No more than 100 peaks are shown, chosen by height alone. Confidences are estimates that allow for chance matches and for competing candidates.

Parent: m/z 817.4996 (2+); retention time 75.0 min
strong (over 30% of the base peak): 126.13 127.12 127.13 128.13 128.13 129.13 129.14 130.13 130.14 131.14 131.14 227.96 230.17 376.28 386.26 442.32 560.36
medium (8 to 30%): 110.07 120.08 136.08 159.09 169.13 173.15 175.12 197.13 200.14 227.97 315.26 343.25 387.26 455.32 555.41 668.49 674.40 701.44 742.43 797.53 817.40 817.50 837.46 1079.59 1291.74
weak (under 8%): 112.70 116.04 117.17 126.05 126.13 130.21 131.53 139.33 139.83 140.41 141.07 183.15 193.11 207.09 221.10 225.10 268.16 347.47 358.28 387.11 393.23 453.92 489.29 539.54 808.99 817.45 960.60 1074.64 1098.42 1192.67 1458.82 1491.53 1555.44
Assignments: 376.28 y1; 560.36 y3; 674.40 y4; 837.46 y5; 1079.59 y7; 1192.67 y8; 1291.74 y9; 343.25 b1; 442.32 b2; 555.41 b3; 668.49 b4; 797.53 b5; 960.60 b6; 1074.64 b7; 315.26 a1; 808.99 precursor-NH3++; 817.50 precursor++; 136.08 imm(Y); 230.17 whole tag; 126.13 reporter ion; 126.13 reporter ion; 127.12 reporter ion; 127.13 reporter ion; 128.13 reporter ion; 128.13 reporter ion; 129.13 reporter ion; 129.14 reporter ion; 130.13 reporter ion; 130.14 reporter ion; 131.14 reporter ion; 131.14 reporter ion
Candidate: [+229.1629]-IVILEYNPSK[+229.1629]
Est. probability: 0.99
Chemical formula: C71[13C]8H130N14[15N]2O20; Precursor mass error: -0.6 ppm; Explained intensity: 70%; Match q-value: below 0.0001; From protein: Splicing factor 3B subunit 3 (Sf3b3, Q9W0M7); Residues: 87-96; Precursor neutral mass: 1632.985 Da

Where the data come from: Species sampled: Drosophila melanogaster. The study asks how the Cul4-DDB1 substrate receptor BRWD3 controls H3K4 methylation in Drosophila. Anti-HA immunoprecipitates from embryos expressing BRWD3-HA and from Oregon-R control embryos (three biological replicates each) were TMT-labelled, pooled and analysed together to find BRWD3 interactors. 18-24 h embryos lysed in NP40 buffer; anti-HA magnetic bead IP; methanol/chloroform precipitation, trypsin digestion, TMT10plex labelling, pooled; MudPIT (C18/SCX) nanoLC-MS/MS with data-dependent HCD on Orbitrap. Sample conditions: material: embryos; time: 18-24 h after egg laying; extract: anti-HA immunoprecipitation; mixed conditions: BRWD3-HA IP and Oregon-R control IP, 3 replicates each. Cleavage enzyme: trypsin. Setup: Orbitrap Fusion, HCD.